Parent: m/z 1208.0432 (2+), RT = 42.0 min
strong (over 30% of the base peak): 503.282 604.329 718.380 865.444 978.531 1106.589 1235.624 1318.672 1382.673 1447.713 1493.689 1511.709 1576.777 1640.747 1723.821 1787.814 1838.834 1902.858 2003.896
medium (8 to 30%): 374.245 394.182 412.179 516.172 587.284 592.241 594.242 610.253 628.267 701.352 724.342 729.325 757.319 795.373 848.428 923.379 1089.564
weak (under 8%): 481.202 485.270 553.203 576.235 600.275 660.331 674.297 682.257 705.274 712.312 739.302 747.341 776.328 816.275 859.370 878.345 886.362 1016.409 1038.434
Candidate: FYTTDFEEM(ox)EQLFNTEINK - secure
Monoisotopic mass: 2414.0624 Da; Precursor mass error: +3.9 ppm; Source protein: Magnesium-protoporphyrin IX monomethyl ester [oxidative] cyclase, chloroplastic (CRD1, Q9M591); Position in protein: 70-88; Neutral mass: 2414.072 Da; Residues whose order the peaks leave open: F1-T3, I17-K19
Labelled peaks: 374.25 = y3, 394.18 = b3-H2O, 412.18 = b3, 485.27 = y4-H2O, 503.28 = y4, 604.33 = y5, 610.25 = b5-H2O, 628.27 = b5, 701.35 = y6-NH3, 718.38 = y6, 747.34 = y12-H2O++, 757.32 = b6-H2O, 848.43 = y7-NH3, 865.44 = y7, 886.36 = b7-H2O, 978.53 = y8, 1089.56 = y9-NH3, 1106.59 = y9, 1235.62 = y10, 1318.67 = y11-CH4SO, 1382.67 = y11, 1447.71 = y12-CH4SO, 1493.69 = y12-H2O, 1511.71 = y12, 1640.75 = y13, 1723.82 = y14-CH4SO, 1787.81 = y14, 1902.86 = y15, 2003.90 = y16

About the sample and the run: Species: Arabidopsis thaliana. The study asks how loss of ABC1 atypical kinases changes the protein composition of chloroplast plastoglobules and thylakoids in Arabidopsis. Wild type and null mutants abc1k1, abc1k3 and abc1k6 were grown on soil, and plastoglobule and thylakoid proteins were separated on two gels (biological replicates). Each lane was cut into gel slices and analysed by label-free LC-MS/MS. Conditions of this sample: strain: Col-0; time: 2.5 weeks growth; medium: soil, 16 hour photoperiod. Protease used: trypsin. Measurements were performed with Q Exactive as the instrument.